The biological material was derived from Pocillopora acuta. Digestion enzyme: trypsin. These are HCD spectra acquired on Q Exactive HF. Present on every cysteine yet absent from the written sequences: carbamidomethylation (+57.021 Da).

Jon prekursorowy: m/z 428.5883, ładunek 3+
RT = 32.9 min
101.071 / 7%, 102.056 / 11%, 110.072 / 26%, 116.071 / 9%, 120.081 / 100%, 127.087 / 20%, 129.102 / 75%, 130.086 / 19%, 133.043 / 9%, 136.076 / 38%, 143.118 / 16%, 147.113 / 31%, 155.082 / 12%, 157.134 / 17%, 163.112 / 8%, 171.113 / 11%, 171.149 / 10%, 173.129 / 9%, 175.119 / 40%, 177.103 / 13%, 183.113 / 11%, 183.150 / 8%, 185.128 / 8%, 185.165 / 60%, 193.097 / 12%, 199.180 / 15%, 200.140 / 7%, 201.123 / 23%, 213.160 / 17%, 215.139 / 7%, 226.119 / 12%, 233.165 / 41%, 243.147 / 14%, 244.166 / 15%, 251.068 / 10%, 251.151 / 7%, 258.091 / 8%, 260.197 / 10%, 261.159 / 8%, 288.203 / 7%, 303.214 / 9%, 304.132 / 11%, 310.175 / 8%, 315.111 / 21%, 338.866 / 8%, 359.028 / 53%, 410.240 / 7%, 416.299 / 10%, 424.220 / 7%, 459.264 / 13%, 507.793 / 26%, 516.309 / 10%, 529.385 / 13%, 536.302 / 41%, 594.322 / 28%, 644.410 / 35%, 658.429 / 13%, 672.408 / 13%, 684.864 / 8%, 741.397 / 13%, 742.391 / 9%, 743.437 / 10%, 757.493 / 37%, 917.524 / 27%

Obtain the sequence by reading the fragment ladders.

The neutral mass of the precursor (m/z 428.5883, 3+) is 1282.743 Da.

y ions in order from the C-terminus, measured from water plus a proton (19.018):
y1 175.119: +156.101 = R
y2 303.214: +128.095 = K
y3 416.299: +113.085 = L/I
y4 529.385: +113.086 = L/I
y5 644.410: +115.025 = D
y6 757.493: +113.083 = L/I
y7 917.524: +160.031 = C(+57.02)
What remains between the final y ion and the whole peptide (MH+)? 366.23 = an unassigned stretch

That gives (366.23 Da)CLDLLKR; these steps do not settle the rest. I and L are not distinguished.

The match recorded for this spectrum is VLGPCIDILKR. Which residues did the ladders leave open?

The gap of 366.23 is VLGP, calculated 366.227.
The peptide's calculated mass is 1282.743 Da.

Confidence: 99%
What each peak is: y1 +R = 175.119, y2 +K = 303.214, y3 +L = 416.299, y4 +I = 529.385, y5 +D = 644.410, y6 +I = 757.493, y7 +C = 917.524, y7^2 = 459.264, y8^2 +P = 507.793, y8^3 = 338.866, y9^2 +G = 536.302, b2 +VL = 213.160, y3-NH3^2 = 200.140, a2 = 185.165, internal-GPC = 315.111, imm. C(cam) = 133.043